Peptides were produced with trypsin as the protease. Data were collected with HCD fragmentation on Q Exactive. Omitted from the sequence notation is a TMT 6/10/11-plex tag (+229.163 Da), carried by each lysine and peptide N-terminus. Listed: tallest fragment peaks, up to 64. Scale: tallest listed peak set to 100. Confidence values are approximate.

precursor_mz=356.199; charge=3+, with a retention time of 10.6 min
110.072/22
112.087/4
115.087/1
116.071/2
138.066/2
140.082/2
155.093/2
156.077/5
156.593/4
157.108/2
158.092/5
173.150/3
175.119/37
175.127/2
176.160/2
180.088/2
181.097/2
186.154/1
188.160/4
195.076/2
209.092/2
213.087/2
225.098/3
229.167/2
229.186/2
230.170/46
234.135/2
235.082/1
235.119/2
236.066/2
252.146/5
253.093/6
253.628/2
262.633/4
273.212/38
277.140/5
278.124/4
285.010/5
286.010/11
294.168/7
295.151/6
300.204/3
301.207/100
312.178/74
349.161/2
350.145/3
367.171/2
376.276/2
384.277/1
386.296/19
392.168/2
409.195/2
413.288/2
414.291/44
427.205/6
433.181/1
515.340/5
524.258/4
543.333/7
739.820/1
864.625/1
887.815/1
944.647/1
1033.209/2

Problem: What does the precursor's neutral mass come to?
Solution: Taking the proton mass 1.00728 off the m/z and then multiplying by 3 gives 1065.575 Da.

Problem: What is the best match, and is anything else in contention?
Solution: ALEPDHR (prob. 0.99)

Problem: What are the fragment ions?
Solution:
175.119	y1
312.178	y2
156.593	y2^2+
427.205	y3
524.258	y4
262.633	y4^2+
301.207	b1
414.291	b2
543.333	b3
157.108	y1-H2O
158.092	y1-NH3
294.168	y2-H2O
295.151	y2-NH3
409.195	y3-H2O
253.628	y4-H2O^2+
273.212	a1
386.296	a2
515.340	a3
213.087	int. PD
225.098	int. DH-CO
253.093	int. DH
350.145	int. PDH
110.072	immonium H
112.087	immonium R-NH3
230.170	tag ion

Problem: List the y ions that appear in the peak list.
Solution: y1, y2, y3 and y4.

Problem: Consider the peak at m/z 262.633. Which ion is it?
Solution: The ion y4^2+ gives the peak at m/z 262.633; it corresponds to the last 4 residues (PDHR), charge 2+.

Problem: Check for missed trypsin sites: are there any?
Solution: Zero.

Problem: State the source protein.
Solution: Legumin J (LEGJ, P05692, Pisum sativum), residues 40 to 46; the same sequence is also encoded elsewhere (other genes: 7).